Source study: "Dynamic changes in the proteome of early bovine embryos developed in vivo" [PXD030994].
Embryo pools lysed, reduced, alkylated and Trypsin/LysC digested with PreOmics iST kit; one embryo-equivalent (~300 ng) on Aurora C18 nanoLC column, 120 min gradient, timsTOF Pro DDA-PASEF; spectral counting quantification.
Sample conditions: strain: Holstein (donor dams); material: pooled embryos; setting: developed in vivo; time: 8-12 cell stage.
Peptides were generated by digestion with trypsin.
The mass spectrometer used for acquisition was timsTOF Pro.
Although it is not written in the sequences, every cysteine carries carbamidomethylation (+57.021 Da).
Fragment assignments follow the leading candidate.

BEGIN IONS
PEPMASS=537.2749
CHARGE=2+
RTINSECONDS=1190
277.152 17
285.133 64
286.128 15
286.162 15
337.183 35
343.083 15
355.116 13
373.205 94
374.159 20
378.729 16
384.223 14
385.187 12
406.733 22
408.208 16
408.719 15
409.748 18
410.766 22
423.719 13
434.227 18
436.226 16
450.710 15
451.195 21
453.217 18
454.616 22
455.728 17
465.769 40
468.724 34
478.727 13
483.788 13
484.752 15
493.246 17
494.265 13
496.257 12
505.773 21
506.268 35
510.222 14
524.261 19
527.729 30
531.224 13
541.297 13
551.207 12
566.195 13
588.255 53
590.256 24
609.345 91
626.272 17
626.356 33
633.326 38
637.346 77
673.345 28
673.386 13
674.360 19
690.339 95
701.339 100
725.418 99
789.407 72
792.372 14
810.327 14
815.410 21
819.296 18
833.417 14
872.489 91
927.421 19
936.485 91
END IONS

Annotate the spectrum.
mz,ion
285.13,b2
373.21,y3
451.20,int(FVGM(ox))
524.26,b5-CH4SO
588.26,b5
633.33,y5
637.35,b6-CH4SO
673.35,a6
690.34,y6
701.34,b6
725.42,y7-CH4SO
789.41,y7
927.42,b8
936.49,y8

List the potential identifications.
HFVGM(ox)LPEK [very high]

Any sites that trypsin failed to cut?
No, none.

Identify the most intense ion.
Peak m/z 701.339 -> b6: the first 6 residues (HFVGML), charge 1+.

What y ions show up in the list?
y3, y5, y6, y7 and y8.